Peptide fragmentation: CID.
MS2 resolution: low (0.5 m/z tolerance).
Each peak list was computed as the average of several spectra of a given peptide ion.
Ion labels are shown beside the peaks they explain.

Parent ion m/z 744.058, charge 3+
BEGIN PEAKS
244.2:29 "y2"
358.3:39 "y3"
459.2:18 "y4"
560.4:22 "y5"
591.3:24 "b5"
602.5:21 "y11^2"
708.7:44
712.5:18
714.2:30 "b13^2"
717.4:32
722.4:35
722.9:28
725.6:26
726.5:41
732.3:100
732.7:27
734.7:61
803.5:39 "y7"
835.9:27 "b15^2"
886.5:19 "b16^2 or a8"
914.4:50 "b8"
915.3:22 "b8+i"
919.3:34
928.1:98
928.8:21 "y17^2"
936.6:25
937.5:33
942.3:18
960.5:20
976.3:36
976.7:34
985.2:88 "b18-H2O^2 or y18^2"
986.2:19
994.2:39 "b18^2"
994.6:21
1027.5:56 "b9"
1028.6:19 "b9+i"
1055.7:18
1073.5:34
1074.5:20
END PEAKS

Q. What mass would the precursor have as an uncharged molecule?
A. 2229.152 Da, i.e. (m/z − 1.00728) × 3.

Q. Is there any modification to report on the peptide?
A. The answer is no.

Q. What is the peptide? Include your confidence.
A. FLNTDPLLLTGEINETTNPK
Confidence: 99%

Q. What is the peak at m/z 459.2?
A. At m/z 459.2: y4, corresponding to the last 4 residues (TNPK), charge 1+.

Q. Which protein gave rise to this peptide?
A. GPN-loop GTPase 3 (fet5, O14443), residues 192 to 211.

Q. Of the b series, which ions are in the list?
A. b5, b8, b9, b13, b15 and b18.

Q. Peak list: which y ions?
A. y2, y3, y4, y5, y7, y11 and y17.